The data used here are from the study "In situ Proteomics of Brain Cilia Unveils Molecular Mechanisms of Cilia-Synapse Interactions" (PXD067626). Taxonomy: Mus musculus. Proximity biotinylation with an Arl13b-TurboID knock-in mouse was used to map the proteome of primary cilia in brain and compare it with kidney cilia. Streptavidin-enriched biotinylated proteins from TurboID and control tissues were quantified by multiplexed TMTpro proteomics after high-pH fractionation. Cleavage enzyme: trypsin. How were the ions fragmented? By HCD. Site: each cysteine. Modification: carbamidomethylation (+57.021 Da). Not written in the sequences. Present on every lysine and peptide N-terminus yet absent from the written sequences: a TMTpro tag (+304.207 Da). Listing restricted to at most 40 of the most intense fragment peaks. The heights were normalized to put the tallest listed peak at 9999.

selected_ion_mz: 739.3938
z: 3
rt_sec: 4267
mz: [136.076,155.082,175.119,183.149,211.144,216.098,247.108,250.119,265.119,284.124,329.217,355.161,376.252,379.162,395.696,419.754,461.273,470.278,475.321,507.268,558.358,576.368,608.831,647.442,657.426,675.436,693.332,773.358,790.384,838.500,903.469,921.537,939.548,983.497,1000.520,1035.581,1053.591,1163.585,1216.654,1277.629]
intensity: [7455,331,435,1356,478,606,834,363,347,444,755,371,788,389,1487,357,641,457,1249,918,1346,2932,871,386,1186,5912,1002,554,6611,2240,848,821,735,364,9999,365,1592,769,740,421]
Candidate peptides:
  AVTVYTNYPLPGEAFNR 0.99
Modified residues: only the fixed ones
Molecular formula: C96[13C]7H155N23[15N]2O29
Monoisotopic mass: 2215.1598 Da
Share of listed intensity explained: 94%
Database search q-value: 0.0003
Source protein: Glycogen debranching enzyme (Agl, F8VPN4)
Protein's organism: Mus musculus
Neutral mass: 2215.160 Da
Marked peaks: 1000.520 y(9), 136.076 immonium Y, 790.384 y(7), 675.436 b(4), 576.368 b(3), 838.500 b(5), 1053.591 b(7), 395.696 y(7)++, 183.149 internal PL-CO, 558.358 b(3)-H2O, 475.321 b(2), 657.426 b(4)-H2O, 693.332 y(6), 507.268 y(4), 903.469 y(8), 247.108 internal YT-H2O, 921.537 b(6)-H2O, 376.252 b(1), 1163.585 y(10), 1216.654 b(8), 939.548 b(6), 216.098 internal TN, 773.358 y(7)-NH3, 211.144 internal PL, 284.124 internal PGE, 175.119 y(1), 1277.629 y(11), 379.162 internal YTN, 647.442 a(4), 355.161 internal PGEA, 1035.581 b(7)-H2O, 983.497 y(9)-NH3, 265.119 internal YT, 155.082 internal PG